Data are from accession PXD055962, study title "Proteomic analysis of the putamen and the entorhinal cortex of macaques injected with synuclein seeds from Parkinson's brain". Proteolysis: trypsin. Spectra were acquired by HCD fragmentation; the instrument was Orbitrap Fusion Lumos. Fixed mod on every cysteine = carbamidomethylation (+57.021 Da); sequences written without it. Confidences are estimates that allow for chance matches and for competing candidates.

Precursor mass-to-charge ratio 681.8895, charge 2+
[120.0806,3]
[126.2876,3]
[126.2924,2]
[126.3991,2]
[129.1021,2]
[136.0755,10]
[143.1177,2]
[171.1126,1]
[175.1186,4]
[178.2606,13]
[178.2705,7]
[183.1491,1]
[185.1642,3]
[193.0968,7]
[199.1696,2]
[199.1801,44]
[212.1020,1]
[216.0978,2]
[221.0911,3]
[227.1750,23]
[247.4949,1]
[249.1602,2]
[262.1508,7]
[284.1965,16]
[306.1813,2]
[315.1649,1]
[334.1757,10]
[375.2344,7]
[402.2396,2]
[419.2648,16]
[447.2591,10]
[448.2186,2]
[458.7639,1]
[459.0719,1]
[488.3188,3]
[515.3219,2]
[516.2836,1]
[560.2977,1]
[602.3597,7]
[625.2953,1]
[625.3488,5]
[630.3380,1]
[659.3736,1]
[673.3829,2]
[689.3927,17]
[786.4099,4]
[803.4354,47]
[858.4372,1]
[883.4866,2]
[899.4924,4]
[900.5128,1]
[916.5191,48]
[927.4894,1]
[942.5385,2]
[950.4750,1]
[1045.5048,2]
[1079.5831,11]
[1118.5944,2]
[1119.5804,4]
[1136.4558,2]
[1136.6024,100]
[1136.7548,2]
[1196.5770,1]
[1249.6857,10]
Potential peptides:
1) ILGYLNSNILSR (confidence 99%)
Mods: none | Calculated monoisotopic mass: 1361.7667 Da | Mass error: -1.7 ppm | Share of listed intensity explained: 86% | From protein: Transporter (SLC6A17, A0A096N2L2) | Location: 374-385 | Precursor neutral mass: 1361.764 Da
Fragment ions:
[120.0806,3] = ?
[126.2876,3] = ?
[126.2924,2] = ?
[126.3991,2] = ?
[129.1021,2] = ?
[136.0755,10] = immonium Y
[143.1177,2] = int(LG-CO)
[171.1126,1] = int(LG)
[175.1186,4] = y1
[178.2606,13] = ?
[178.2705,7] = ?
[183.1491,1] = ?
[185.1642,3] = ?
[193.0968,7] = int(GY-CO)
[199.1696,2] = ?
[199.1801,44] = a2
[212.1020,1] = ?
[216.0978,2] = ?
[221.0911,3] = int(GY)
[227.1750,23] = b2
[247.4949,1] = ?
[249.1602,2] = ?
[262.1508,7] = y2
[284.1965,16] = b3
[306.1813,2] = ?
[315.1649,1] = int(LNS)
[334.1757,10] = int(LGY)
[375.2344,7] = y3
[402.2396,2] = ?
[419.2648,16] = a4
[447.2591,10] = b4
[448.2186,2] = int(GYLN)
[458.7639,1] = y8++
[459.0719,1] = ?
[488.3188,3] = y4
[515.3219,2] = ?
[516.2836,1] = ?
[560.2977,1] = y10-NH3++
[602.3597,7] = y5
[625.2953,1] = ?
[625.3488,5] = y11++
[630.3380,1] = ?
[659.3736,1] = ?
[673.3829,2] = p-NH3++
[689.3927,17] = y6
[786.4099,4] = y7-NH3
[803.4354,47] = y7
[858.4372,1] = b8-NH3
[883.4866,2] = ?
[899.4924,4] = y8-NH3
[900.5128,1] = ?
[916.5191,48] = y8
[927.4894,1] = ?
[942.5385,2] = ?
[950.4750,1] = ?
[1045.5048,2] = ?
[1079.5831,11] = y9
[1118.5944,2] = y10-H2O
[1119.5804,4] = y10-NH3
[1136.4558,2] = ?
[1136.6024,100] = y10
[1136.7548,2] = ?
[1196.5770,1] = ?
[1249.6857,10] = y11